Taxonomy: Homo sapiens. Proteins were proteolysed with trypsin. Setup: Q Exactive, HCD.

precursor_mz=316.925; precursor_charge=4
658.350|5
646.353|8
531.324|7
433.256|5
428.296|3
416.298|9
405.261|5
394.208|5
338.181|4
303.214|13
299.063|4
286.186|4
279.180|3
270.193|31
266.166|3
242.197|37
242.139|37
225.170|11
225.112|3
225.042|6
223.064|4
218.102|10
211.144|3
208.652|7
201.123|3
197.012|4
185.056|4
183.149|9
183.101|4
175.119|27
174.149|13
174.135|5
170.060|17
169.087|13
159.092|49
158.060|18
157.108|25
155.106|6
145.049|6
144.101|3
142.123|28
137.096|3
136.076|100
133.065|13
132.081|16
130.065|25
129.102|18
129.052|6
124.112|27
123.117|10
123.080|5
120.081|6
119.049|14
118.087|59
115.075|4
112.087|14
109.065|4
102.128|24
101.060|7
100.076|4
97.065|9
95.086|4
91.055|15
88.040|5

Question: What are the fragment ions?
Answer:
175.12	y1 +R
303.21	y2 +K
416.30	y3 +L
208.65	y3^2
531.32	y4 +D
266.17	y4^2
646.35	y5 +D
270.19	b2 +RL
433.26	b3 +Y
157.11	y1-H2O
286.19	y2-NH3
242.20	a2
405.26	a3
88.04	immonium D
112.09	immonium R-NH3
136.08	immonium Y
159.09	immonium W

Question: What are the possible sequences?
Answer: RLYWDDLKR
Posterior probability: 99%
Alternative assignments: none